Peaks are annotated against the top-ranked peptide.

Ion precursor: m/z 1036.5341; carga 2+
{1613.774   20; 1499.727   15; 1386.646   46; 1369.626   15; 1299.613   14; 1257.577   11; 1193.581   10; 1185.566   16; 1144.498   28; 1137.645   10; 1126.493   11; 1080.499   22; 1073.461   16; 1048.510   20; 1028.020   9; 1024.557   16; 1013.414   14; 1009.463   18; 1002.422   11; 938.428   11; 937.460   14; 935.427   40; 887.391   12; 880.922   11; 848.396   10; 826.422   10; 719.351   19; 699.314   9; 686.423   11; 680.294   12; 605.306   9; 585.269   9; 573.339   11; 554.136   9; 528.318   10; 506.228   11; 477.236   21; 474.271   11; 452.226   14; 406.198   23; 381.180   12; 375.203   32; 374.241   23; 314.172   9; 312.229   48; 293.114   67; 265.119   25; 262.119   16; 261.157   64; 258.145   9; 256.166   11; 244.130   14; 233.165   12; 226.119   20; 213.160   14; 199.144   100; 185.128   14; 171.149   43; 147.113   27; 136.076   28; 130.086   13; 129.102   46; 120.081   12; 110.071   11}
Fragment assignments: y1 (147.113); y2 (261.157); y3 (374.241); y5 (605.306); y6 (719.351); y7 (848.396); y8 (935.427); y9 (1048.510); y10 (1185.566); y11 (1299.613); y12 (1386.646); y13 (1499.727); y14 (1613.774); y15++ (880.922); y16++ (937.460); b2 (199.144); b3 (312.229); b5 (573.339); b6 (686.423); b9 (1024.557); b10 (1137.645); y1-H2O (129.102); y1-NH3 (130.086); y2-NH3 (244.130); y12-NH3 (1369.626); a2 (171.149); precursor-NH3++ (1028.020); internal AL (185.128); internal VL (213.160); internal FN (262.119); internal LFN (375.203); internal ISNH (452.226); internal VLFN (474.271); immonium H (110.071); immonium F (120.081)
Shortlist:
1) VVLFNISNHLSENC(cam)ALNK [very high]
PTMs: carbamidomethylation on C14
Formula: C90H146N26O28S
Precursor error: +0.8 ppm
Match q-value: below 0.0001
Measured neutral mass: 2071.054 Da
Order not shown by the fragments: C14-A15

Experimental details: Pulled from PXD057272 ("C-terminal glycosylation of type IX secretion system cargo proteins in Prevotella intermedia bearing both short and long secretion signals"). The material is from Prevotella intermedia ATCC 25611 = DSM 20706. The sample: strain: ATCC 25611; medium: brain-heart infusion and tryptic soy broth with hemin, vitamin K and cysteine; time: 24 h growth. Proteolysis: trypsin. Instrument for these spectra: Orbitrap Fusion Lumos.